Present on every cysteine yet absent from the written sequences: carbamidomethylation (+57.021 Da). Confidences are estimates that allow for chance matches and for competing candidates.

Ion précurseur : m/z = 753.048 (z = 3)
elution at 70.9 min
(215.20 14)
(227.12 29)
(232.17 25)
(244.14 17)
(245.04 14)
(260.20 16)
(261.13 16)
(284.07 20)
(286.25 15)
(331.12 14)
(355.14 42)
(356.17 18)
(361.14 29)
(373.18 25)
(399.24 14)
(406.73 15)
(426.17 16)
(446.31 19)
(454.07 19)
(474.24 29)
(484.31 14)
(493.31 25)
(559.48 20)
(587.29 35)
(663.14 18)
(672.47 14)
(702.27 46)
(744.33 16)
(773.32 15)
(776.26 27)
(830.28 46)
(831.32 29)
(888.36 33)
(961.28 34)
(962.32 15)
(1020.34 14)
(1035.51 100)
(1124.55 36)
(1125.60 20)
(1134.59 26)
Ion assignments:
232.17	y2 +GR
361.14	y3 +E
474.24	y4 +I
587.29	y5 +L
702.27	y6 +D
830.28	y7 +Q
961.28	y8 +M
1124.55	y9 +Y
227.12	b2 +LL
260.20	b4(2+) +YE
776.26	b7 +DAA
1020.34	b9 +PF
831.32	y7 M+1
962.32	y8 M+1
1125.60	y9 M+1
Peptide matches:
  LLYEDAAPFLYMQDLIEGR: 99%
Intensity explained: 43%

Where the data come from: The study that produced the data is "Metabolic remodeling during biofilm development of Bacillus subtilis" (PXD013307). Sampled organism(s): Bacillus subtilis subsp. subtilis NCIB 3610 = ATCC 6051 = DSM 10. Conditions of this sample: strain: NCIB 3610; material: pellicle biofilm cells; time: 28 h. The proteins had been digested by trypsin. Fragmented by HCD. Fragment masses are of low resolution, good to about 0.5 m/z.